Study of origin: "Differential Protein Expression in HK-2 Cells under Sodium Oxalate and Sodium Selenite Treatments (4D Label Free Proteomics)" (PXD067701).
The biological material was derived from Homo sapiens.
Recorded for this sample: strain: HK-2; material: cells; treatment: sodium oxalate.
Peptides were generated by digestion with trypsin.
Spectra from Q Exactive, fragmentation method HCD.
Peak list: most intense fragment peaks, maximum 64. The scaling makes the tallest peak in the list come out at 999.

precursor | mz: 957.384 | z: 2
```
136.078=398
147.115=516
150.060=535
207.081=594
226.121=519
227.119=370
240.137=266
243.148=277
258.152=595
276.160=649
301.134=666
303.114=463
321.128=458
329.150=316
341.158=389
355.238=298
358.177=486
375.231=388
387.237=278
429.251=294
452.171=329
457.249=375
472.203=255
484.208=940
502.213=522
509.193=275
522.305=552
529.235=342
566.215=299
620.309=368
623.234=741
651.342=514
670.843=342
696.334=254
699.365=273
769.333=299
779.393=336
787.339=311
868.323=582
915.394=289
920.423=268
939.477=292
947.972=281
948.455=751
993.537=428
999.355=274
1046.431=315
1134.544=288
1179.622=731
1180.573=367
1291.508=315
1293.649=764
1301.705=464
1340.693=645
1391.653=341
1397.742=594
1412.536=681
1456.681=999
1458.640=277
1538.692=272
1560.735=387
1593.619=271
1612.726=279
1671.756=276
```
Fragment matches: 484.208 = b4-H2O, 623.234 = y8, 1412.536 = y17, 207.081 = y2, 868.323 = y11, 150.060 = y1, 502.213 = b4, 303.114 = y4-H2O, 321.128 = y4, 452.171 = y5, 1291.508 = b13, 1046.431 = b10, 787.339 = b7, 566.215 = y7, 769.333 = b7-H2O, 915.394 = b9, 509.193 = y6, 999.355 = y12, 1593.619 = b17
Proposed sequence: EEKDPGMGAMGGMGGGMGGGM (98%)
Mods: none
Theoretical neutral mass: 1912.7246 Da
Backbone bonds with an ion: 11 of 20
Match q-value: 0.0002
Taxon: Homo sapiens
Neutral mass: 1912.753 Da
Cleavage: one end was not made by the enzyme
Stretches of unproven order: E1-D4, P5-M7, G8-A9, G11-M13